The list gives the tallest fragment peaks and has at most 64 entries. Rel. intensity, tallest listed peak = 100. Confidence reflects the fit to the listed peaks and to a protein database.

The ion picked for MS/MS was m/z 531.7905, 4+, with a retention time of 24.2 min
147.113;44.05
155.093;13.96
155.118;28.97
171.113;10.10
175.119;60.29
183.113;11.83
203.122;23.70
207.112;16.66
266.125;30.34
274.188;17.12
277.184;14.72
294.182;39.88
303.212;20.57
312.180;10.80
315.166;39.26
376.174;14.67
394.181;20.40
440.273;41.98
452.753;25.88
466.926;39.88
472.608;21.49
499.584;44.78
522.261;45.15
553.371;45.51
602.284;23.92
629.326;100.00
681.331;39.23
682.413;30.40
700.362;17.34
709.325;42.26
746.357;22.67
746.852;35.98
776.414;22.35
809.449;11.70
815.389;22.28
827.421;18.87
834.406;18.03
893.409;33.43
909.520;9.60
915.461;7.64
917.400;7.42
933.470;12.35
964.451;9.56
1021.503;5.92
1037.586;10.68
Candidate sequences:
- HQQLSDLHKQNLEIHRK - very high
Chemical formula: C91H150N32O27; Calculated mass: 2123.1348 Da; Bonds covered: 11 of 16; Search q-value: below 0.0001; Source protein: RNA binding motif protein 6 (Rbm6, S4R1W5)
Ion assignments: 147.11 -> y1, 266.13 -> b2, 277.18 -> y4 2+, 303.21 -> y2, 376.17 -> b3-H2O, 394.18 -> b3, 440.27 -> y3, 472.61 -> y11 3+, 681.33 -> a6, 682.41 -> y5, 709.33 -> b6, 809.45 -> y13 2+, 909.52 -> y7, 1037.59 -> y8

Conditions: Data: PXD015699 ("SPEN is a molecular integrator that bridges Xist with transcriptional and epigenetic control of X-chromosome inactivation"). Biological source: Mus musculus. Sample details: material: nuclear extract; extract: GFP-trap immunoprecipitate. Digest: trypsin. The instrument in this experiment was Q Exactive HF-X; ions were fragmented by HCD.